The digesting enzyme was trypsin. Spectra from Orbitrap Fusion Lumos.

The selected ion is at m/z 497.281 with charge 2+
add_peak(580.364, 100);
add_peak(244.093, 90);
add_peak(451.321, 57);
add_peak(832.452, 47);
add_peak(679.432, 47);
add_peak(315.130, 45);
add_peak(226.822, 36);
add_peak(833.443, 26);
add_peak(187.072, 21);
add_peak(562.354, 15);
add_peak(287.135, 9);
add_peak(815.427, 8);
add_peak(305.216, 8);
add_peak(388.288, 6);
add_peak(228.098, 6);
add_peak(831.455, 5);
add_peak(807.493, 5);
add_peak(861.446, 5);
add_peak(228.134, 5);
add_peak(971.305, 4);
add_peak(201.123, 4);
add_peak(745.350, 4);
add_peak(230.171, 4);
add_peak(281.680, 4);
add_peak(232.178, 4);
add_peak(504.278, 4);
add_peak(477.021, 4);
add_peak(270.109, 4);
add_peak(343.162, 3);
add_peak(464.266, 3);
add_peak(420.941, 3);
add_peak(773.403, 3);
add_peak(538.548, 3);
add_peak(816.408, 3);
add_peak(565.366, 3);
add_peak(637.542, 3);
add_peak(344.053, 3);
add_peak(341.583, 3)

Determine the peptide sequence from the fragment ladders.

Neutral mass 992.547 Da (precursor m/z 497.281, 2+).

y-ion series, C-terminus onward, starting at 19.018 (water plus a proton):
y1 451.321: +432.303 = K(+304.21)
y2 580.364: +129.043 = E
y3 679.432: +99.068 = V
y ion 807.493: +128.061 = tentatively Q, or A + G, order unknown
The whole peptide (MH+) lies 186.06 above the last y ion, matching tentatively W, or A + D, or E + G, order unknown

The b series goes from the N-terminus, and its starting value is a proton (1.007):
b ion 187.072: +186.065 = tentatively W, or A + D, or E + G, order unknown
b ion 244.093: +57.021 = G
b ion 315.130: +71.037 = A
From the last b ion to the whole peptide (MH+, less water): 660.41 = an unresolved gap

Together the steps give [186.065 Da]GAVEK[TMTpro], with each open stretch written as its mass.

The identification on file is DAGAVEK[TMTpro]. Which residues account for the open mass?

- DA: calculated 186.064, observed 186.065
The whole peptide comes to 992.546 Da, against 992.547 measured.

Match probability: 0.98
Annotation: 451.321: y(1), 580.364: y(2), 679.432: y(3), 807.493: y(5), 187.072: b(2), 244.093: b(3), 315.130: b(4), 562.354: y(2)-H2O, 287.135: a(4), 228.134: GAV internal, 305.216: whole tag